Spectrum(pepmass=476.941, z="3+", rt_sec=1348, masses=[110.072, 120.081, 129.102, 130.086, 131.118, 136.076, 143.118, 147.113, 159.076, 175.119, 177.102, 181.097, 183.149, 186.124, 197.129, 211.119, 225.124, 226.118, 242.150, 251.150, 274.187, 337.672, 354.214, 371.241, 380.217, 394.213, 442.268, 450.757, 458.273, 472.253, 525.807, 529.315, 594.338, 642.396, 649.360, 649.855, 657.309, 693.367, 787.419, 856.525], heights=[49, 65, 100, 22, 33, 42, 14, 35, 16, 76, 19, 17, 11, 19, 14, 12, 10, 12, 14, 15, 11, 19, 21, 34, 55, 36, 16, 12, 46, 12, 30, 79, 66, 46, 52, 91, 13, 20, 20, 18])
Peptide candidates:
1) IQHH[Carbamidomethyl]TLLASPVR 0.85
2) IQH[Carbamidomethyl]HTLLASPVR 0.05
Formula: C63H105N21O17
Matched intensity: 61%
Cleavages seen: 10 of 11
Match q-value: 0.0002
Protein match: Alpha-2-macroglobulin (A2M, Q7SIH1)
Location: 699-710
Precursor neutral mass: 1427.801 Da
Order not shown by the fragments: I1-Q2
Fragment matches, taking the likeliest candidate: 175.119: y1, 274.187: y2, 371.241: y3, 186.124: y3²⁺, 458.273: y4, 529.315: y5, 642.396: y6, 856.525: y8, 525.807: y9²⁺, 594.338: y10²⁺, 242.150: b2, 337.672: b5²⁺, 787.419: b6, 394.213: b6²⁺, 450.757: b7²⁺, 354.214: y3-NH3, 649.360: y11-H2O²⁺, 649.855: y11-NH3²⁺, 225.124: b2-NH3, 657.309: b5-NH3, 159.076: internal AS, 197.129: internal PV, 110.072: immonium H

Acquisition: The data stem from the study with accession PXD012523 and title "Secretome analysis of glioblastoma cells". Organism of origin: Homo sapiens. Sample conditions: strain: LN308 glioblastoma cell line; material: conditioned medium (secretome); medium: serum-free DMEM; extract: ethanol-precipitated proteins, tryptic digest. Digestion protease: trypsin. The measurements used Q Exactive as the mass spectrometer and HCD for fragmentation.